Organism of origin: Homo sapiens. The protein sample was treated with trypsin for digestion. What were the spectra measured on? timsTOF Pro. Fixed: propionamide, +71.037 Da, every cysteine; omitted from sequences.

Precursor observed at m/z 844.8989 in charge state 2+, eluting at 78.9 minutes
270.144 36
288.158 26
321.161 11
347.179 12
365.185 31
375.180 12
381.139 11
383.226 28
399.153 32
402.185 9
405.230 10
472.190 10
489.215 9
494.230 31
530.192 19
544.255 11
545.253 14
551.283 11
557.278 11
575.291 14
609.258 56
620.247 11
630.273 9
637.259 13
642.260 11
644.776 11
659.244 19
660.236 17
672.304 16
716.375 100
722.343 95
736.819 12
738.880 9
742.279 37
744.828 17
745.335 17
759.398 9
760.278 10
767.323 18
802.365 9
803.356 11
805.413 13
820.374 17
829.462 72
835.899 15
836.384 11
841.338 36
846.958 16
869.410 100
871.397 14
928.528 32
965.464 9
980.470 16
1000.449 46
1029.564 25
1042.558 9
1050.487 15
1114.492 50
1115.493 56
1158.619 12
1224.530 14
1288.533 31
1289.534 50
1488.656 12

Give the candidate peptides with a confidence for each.
SLSLCNMFLDEM[Oxidation]AK [secure, 99%]

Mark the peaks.
869.410 is y7; 722.343 is y6; 609.258 is y5; 1115.493 is y9 isotope; 1114.492 is y9; 1289.534 is y10 isotope; 1000.449 is y8; 270.144 is b3-H2O; 1288.533 is y10; 494.230 is y4; 365.185 is y3; 383.226 is b4-H2O; 288.158 is b3; 820.374 is b7; 745.335 is y12++ isotope; 744.828 is y12++; 672.304 is b6-NH3; 575.291 is b5; 805.413 is y7-CH4SO; 1488.656 is y12; 347.179 is y3-H2O; 803.356 is b7-NH3; 836.384 is p-NH3++; 644.776 is y10++; 557.278 is b5-H2O; 802.365 is b7-H2O; 489.215 is int SLCN

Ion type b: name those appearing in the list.
b3, b5 and b7.

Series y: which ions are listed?
y3, y4, y5, y6, y7, y8, y9, y10 and y12.